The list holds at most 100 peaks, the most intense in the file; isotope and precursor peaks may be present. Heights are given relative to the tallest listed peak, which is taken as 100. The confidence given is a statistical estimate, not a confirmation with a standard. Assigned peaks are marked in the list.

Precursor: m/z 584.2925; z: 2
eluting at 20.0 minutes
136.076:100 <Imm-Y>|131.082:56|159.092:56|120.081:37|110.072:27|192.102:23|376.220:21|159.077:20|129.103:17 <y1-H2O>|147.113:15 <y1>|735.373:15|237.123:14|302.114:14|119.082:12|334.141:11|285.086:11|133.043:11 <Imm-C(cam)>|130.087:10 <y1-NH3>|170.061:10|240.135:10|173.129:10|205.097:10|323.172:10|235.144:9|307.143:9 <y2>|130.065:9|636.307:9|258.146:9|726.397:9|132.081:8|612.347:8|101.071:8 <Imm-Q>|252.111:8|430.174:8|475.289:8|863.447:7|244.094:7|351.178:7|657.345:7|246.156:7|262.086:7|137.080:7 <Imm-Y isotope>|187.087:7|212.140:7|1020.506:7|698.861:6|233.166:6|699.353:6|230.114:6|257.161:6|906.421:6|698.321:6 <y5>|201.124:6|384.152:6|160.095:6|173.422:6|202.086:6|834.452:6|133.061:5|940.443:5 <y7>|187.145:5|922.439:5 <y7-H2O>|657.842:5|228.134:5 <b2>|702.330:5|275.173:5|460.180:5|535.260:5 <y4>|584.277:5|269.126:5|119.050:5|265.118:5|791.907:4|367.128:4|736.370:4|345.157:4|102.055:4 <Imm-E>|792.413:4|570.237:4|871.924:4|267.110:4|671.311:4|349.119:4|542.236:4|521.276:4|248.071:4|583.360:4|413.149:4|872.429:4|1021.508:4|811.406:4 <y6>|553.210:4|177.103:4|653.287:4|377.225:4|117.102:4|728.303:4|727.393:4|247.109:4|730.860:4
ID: VQELYDLC[+57.0215]K, probability 0.85; anything else, probability 0.15
Formula: C51H82N12O17S | Intensity explained: 22% | Bonds covered: 6 of 8 | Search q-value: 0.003 | Measured neutral mass: 1166.570 Da | Residues whose order the peaks leave open: V1-Q2, D6-L7

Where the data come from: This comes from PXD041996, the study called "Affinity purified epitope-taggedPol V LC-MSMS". Sample from Arabidopsis thaliana. Sample details: strain: T87 cell line; material: cultured cells; genotype: stably expressing 3xFLAG-10xHis-NRPE1 and GFP; extract: anti-FLAG affinity purified Pol V complex; medium: JPL3 medium. The enzyme used for digestion was trypsin. Acquired on Q Exactive with HCD.